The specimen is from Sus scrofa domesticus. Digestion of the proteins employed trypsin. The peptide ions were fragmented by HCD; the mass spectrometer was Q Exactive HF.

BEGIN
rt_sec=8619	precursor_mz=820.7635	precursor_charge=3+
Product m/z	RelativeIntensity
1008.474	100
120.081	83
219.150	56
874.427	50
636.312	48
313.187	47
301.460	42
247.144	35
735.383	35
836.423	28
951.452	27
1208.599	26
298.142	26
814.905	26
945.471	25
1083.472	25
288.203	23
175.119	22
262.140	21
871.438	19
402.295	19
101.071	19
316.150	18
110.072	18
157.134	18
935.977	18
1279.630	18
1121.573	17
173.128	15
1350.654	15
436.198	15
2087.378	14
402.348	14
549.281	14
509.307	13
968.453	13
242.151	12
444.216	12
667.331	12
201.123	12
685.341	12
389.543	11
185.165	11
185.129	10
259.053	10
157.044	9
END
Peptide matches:
  AIQLTQSPASLAASLGDTVSITC[Carbamidomethyl]R: confident
PTMs: carbamidomethylation on C23; Error: -0.1 ppm; Explained intensity: 50%; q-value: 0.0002; Residues the ladder does not order: A1-I2, L4-L11, T22-C23
Fragment annotation: 101.071 (imm Q), 157.134 (a(2)), 173.128 (SL-28 internal), 175.119 (y(1)), 185.129 (b(2)), 201.123 (SL internal), 242.151 (IQ internal), 298.142 (DTV-18 internal), 313.187 (b(3)), 316.150 (DTV internal), 436.198 (y(3)), 509.307 (b(5)-18), 549.281 (y(4)), 636.312 (y(5)), 667.331 (y(13)-17^2), 735.383 (y(6)), 836.423 (y(7)), 951.452 (y(8)), 1008.474 (y(9)), 1121.573 (y(10)), 1208.599 (y(11)), 1279.630 (y(12)), 1350.654 (y(13))